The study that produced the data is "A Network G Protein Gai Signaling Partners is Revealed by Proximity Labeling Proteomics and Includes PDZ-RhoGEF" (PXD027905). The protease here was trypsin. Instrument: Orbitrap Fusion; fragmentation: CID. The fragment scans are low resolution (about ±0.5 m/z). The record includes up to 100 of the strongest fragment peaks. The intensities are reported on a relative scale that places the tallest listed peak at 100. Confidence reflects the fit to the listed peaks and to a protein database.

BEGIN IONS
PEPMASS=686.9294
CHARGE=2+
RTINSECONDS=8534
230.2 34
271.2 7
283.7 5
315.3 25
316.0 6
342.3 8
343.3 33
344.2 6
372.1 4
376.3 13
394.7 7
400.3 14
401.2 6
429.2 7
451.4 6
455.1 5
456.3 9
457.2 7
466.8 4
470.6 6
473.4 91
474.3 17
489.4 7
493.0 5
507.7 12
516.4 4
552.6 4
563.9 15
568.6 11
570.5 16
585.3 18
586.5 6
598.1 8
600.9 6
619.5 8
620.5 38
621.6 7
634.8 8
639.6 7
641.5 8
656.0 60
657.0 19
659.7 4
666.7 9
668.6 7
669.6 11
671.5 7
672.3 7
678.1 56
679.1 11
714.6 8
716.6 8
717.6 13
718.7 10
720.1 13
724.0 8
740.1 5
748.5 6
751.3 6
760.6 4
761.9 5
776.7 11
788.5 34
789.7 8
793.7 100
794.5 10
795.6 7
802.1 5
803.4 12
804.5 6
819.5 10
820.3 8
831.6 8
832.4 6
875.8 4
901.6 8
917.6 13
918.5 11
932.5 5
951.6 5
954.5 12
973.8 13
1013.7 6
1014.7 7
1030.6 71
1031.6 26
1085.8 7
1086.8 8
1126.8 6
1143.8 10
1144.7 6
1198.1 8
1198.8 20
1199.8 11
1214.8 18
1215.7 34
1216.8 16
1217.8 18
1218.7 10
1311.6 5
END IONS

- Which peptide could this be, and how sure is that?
  1. [TMT6plex]-IINFAPSLLR [0.99]

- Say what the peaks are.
  271.2 = y(2)-NH3, 315.3 = a(1), 343.3 = b(1), 456.3 = b(2), 570.5 = b(3), 585.3 = y(5), 678.1 = prec-H2O++, 717.6 = b(4), 760.6 = a(5), 788.5 = b(5), 803.4 = y(7), 804.5 = y(7) 13C, 917.6 = y(8), 954.5 = b(7)-H2O, 1013.7 = y(9)-NH3, 1030.6 = y(9), 1031.6 = y(9) 13C, 1085.8 = b(8), 1198.8 = b(9), 1199.8 = b(9) 13C

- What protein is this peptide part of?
  Importin-8 (IPO8, O15397), residues 32 to 41.

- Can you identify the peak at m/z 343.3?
  You are looking at b(1) at m/z 343.3, which corresponds to the first residue (I), charge 1+.

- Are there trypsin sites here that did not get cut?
  Zero missed sites.